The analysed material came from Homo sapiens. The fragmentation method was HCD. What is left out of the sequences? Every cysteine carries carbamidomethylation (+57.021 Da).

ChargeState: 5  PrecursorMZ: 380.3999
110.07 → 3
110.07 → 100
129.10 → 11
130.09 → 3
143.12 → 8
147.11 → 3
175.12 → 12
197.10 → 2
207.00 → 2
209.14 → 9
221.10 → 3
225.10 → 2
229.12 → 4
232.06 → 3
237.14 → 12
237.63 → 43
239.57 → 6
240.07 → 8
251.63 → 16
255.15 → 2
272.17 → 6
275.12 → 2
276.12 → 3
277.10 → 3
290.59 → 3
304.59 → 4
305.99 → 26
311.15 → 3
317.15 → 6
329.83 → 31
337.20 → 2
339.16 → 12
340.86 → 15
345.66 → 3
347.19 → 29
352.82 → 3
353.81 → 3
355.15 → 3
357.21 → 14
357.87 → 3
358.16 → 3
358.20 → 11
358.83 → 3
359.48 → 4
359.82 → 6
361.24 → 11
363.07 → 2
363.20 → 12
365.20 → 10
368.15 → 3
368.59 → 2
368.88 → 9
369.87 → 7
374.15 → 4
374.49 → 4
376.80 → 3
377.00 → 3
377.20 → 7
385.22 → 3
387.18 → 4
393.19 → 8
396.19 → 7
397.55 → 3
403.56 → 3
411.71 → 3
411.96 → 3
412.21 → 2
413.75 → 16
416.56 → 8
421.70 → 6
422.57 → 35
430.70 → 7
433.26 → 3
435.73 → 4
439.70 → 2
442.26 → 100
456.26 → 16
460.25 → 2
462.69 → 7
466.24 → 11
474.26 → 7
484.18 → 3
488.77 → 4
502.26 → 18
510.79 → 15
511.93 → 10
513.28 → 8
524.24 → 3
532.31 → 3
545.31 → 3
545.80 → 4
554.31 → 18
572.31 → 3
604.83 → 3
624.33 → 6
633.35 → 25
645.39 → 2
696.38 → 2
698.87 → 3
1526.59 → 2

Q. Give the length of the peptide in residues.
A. Its length is 17 residues.

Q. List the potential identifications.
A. HVQHMGTSHGITRPSPR (confidence 99%)

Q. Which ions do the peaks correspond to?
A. b2-18^2+ 110.07; immonium H 110.07; y1 175.12; int(SH-28) 197.10; a2 209.14; int(SH) 225.10; b2 237.14; b4^2+ 251.63; y2-17 255.15; y2 272.17; b5^2+ 317.15; a3 337.20; b9^3+ 339.16; y9^3+ 340.86; b6^2+ 345.66; b3-18 347.19; y6^2+ 357.21; b10^3+ 358.16; b3 365.20; y10^3+ 369.87; precursor-18^5+ 376.80; precursor-17^5+ 377.00; b7-18^2+ 387.18; b7^2+ 396.19; y11^3+ 403.56; y7^2+ 413.75; y12^3+ 422.57; b8-18^2+ 430.70; y8-18^2+ 433.26; b8^2+ 439.70; y8^2+ 442.26; y4 456.26; y13^3+ 466.24; a4 474.26; b4 502.26; y9^2+ 510.79; y14^3+ 511.93; y10-18^2+ 545.31; y10-17^2+ 545.80; y10^2+ 554.31; y11^2+ 604.83; y12-18^2+ 624.33; y12^2+ 633.35; y6-17 696.38

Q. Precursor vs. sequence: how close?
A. From the calculated m/z, 380.3971, an error of +7.5 ppm follows.